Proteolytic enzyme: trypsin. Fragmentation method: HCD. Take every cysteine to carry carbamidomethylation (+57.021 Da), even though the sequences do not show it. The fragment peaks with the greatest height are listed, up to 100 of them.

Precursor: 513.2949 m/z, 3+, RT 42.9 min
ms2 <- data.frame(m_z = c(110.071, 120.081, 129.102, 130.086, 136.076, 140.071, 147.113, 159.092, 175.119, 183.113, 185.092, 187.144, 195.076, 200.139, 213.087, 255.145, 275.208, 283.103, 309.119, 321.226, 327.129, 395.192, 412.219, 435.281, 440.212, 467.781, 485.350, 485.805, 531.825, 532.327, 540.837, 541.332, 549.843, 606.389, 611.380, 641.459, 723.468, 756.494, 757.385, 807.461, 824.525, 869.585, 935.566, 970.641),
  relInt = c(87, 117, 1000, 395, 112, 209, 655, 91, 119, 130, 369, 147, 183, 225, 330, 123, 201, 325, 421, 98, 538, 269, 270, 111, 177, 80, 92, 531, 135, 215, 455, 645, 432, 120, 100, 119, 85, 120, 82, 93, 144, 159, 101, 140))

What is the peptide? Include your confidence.
(-17.03)-QTNIQTLDRPIKK
Est. probability: 0.99
Competing matches: none in contention

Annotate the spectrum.
147.11 y1, 275.21 y2, 321.23 y5^2+, 435.28 y7^2+, 485.81 y8^2+, 213.09 b2, 327.13 b3, 440.21 b4, 129.10 y1-H2O, 130.09 y1-NH3, 195.08 b2-H2O, 309.12 b3-H2O, 185.09 a2, 412.22 a4